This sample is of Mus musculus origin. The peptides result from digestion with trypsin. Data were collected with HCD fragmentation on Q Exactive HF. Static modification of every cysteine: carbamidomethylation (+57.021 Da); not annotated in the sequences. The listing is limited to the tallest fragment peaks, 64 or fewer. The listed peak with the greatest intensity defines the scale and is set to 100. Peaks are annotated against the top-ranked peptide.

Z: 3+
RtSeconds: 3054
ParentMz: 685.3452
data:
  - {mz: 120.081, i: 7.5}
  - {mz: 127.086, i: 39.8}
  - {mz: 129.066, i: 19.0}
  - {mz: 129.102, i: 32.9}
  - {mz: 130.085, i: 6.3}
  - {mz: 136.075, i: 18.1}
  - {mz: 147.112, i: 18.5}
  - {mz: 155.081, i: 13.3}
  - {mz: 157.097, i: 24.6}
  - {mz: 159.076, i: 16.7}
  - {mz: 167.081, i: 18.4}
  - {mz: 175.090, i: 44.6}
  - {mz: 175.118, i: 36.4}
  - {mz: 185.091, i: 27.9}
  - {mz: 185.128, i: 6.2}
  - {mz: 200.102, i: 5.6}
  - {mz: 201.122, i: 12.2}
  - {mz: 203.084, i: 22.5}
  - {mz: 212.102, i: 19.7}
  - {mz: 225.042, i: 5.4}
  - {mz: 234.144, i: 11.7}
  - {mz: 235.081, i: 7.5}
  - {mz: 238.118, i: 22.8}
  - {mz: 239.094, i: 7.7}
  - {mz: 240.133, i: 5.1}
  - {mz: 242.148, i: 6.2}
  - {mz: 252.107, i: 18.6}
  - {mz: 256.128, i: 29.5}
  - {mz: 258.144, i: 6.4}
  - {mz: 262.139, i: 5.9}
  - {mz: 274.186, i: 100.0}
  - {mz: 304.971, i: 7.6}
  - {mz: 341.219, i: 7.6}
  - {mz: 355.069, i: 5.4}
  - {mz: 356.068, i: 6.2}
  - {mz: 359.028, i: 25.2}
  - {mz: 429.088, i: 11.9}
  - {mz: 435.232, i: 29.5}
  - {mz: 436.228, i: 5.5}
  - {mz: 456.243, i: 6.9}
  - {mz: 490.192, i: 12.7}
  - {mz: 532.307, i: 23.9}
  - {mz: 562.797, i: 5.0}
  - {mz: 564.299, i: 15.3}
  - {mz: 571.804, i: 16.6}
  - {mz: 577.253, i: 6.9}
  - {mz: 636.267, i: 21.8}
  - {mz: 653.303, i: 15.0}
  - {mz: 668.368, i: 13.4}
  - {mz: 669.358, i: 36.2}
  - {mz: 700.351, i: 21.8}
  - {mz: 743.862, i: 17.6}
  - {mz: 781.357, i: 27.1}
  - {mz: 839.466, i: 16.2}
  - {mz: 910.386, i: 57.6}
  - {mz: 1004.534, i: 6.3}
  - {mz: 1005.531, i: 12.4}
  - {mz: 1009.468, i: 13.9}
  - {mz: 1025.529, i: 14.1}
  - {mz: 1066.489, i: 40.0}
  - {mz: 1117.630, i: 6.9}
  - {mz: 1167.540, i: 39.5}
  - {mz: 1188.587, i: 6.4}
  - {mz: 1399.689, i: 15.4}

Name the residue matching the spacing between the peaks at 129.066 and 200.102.
The separation is 71.036, consistent with alanine (A) at residue mass 71.037.

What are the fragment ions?
129.066,b2
129.102,y1-H2O
130.085,y1-NH3
136.075,imm. Y
147.112,y1
200.102,b3
234.144,y2
238.118,internal APS-H2O
242.148,internal AGL
256.128,internal APS
258.144,y5-NH3(2+)
436.228,internal HGLQ
456.243,internal PSALS
490.192,internal PNYD
532.307,y5
669.358,y6
700.351,y13(2+)
743.862,y14(2+)
839.466,y8
1025.529,y10
1188.587,y11
1399.689,y13

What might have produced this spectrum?
AGAPSALSPNYDAGLHGLQSK
Estimated confidence: near certain, 99%
Alternative assignments: none

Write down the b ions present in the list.
b2 and b3.